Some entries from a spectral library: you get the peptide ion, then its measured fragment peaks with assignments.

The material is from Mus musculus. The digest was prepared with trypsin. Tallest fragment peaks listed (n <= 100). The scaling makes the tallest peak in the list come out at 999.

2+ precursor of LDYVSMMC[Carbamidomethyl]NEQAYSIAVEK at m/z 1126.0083
	104.053:54 [immonium M]
	126.055:121
	129.102:83 [y1-H2O+]
	130.087:68 [y1-NH3+]
	133.043:30 [immonium C(cam)]
	136.076:999 [immonium Y]
	138.055:560
	144.066:55
	147.113:120 [y1+]
	168.066:234
	175.119:55
	186.076:124
	187.108:39 [internal VS]
	191.085:30 [internal SM-CO]
	201.123:69 [a2+]
	204.087:405
	212.359:28
	219.079:66 [internal SM]
	229.118:205 [b2+]
	231.060:32
	235.144:152 [internal YV-CO]
	240.135:45
	251.102:45 [internal YS]
	258.145:184 [y2-H2O+]
	263.139:63 [internal YV]
	272.160:30 [internal SIA]
	274.186:103
	276.155:197 [y2+]
	279.098:71 [internal DY]
	316.151:48
	330.129:109
	332.160:57 [internal YVS-H2O]
	350.123:34 [internal SMM]
	350.172:94 [internal YVS]
	360.157:52
	364.186:37 [a3+]
	366.139:139
	371.231:29 [internal SIAV]
	375.225:156 [y3+]
	378.166:62 [internal DYV]
	392.181:514 [b3+]
	404.122:40 [internal C[Carbamidomethyl]NE]
	413.164:37
	429.178:133
	430.191:83
	445.245:48
	446.262:411 [y4+]
	447.188:84
	461.203:46
	463.261:82
	465.197:31 [internal DYVS]
	491.250:60 [b4+]
	512.234:34
	526.252:49
	528.253:30
	529.261:48
	532.184:38 [internal C[Carbamidomethyl]NEQ]
	535.168:29
	544.262:34
	559.343:125 [y5+]
	560.266:48 [b5-H2O+]
	560.354:31
	578.293:34
	592.239:83
	596.240:33
	598.285:40
	603.221:30
	616.305:37
	625.316:51
	646.378:315 [y6+]
	691.315:66 [b6-H2O+]
	709.316:53 [b6+]
	753.235:29
	809.441:185 [y7+]
	862.428:30
	880.474:170 [y8+]
	935.305:32
	952.343:27
	991.491:48
	992.464:32
	1008.535:162 [y9+]
	1137.558:86
	1251.618:125 [y11+]
	1377.659:70
	1378.667:163
	1379.664:170
	1394.654:38
	1395.635:33
	1411.649:200 [y12+]
	1413.677:32
	1479.711:37
	1480.716:54
	1542.689:162 [y13+]
	1590.743:29
	1591.759:34
	1607.752:36
	1608.771:62
	1673.735:67 [y14+]
	1760.759:129 [y15+]
	1808.864:35
Estimated confidence: confident, 99%

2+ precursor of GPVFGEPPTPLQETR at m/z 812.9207
	101.071:18 [immonium Q]
	102.055:15 [immonium E]
	110.071:26
	115.087:18
	120.081:50 [immonium F]
	127.087:108 [a2+]
	129.066:14
	129.102:45
	136.076:29
	138.055:19
	155.081:302 [b2+]
	169.134:95 [internal PV-CO]
	171.113:18 [internal PT-CO]
	172.107:13
	175.119:59 [y1+]
	183.149:15
	187.071:24 [internal GE]
	197.129:50 [internal PV]
	199.107:24 [internal PT]
	205.097:36 [internal FG]
	214.154:32 [internal LQ-CO]
	216.097:14
	219.149:12
	226.154:119 [a3+]
	227.102:15 [internal EP]
	236.140:35 [b3-H2O+]
	242.150:16 [internal LQ]
	244.093:24
	244.166:12
	254.120:14
	254.150:191 [b3+]
	259.143:20 [y2-NH3+]
	271.176:14
	276.166:71 [y2+]
	283.176:17
	292.165:14
	296.160:26 [internal PPT]
	310.177:17
	311.172:21
	320.160:19
	334.141:33 [internal FGE]
	337.187:30
	338.172:34
	341.143:16
	344.195:21 [internal PVF]
	356.195:42
	365.182:30
	372.204:21
	373.223:84 [a4+]
	388.184:27 [y3-NH3+]
	391.162:42
	394.208:19
	401.219:37 [b4+]
	405.206:23 [y3+]
	412.219:19
	422.202:20
	430.246:27 [a5+]
	440.214:23
	445.205:42
	458.237:20 [b5+]
	471.255:19 [y8++]
	484.252:18
	485.245:14
	497.769:12
	498.273:13
	510.775:18 [y9-H2O++]
	514.264:26
	519.782:333 [y9++]
	530.261:15 [internal PVFGE]
	533.265:22 [y4+]
	541.276:47
	542.261:50
	559.286:97 [a6+]
	569.270:85 [b6-H2O+]
	587.284:94 [b6+]
	685.316:13
	726.373:23 [y6-NH3+]
	733.343:13
	743.402:129 [y6+]
	763.393:29
	795.396:24
	804.405:18 [precursor-NH3++]
	844.449:23 [y7+]
	870.436:13
	882.443:25 [b9+]
	941.503:167 [y8+]
	976.522:15
	994.533:39
	1021.534:57 [y9-NH3+]
	1038.557:999 [y9+]
	1149.600:12 [y10-H2O+]
	1167.600:49 [y10+]
	1224.620:180 [y11+]
	1225.328:12
	1256.627:15
	1354.673:19 [y12-NH3+]
	1371.686:89 [y12+]
	1372.692:115 [y12+ M+1]
	1470.761:18 [y13+]
	1471.757:21 [y13+ M+1]
Estimated confidence: confident, 99%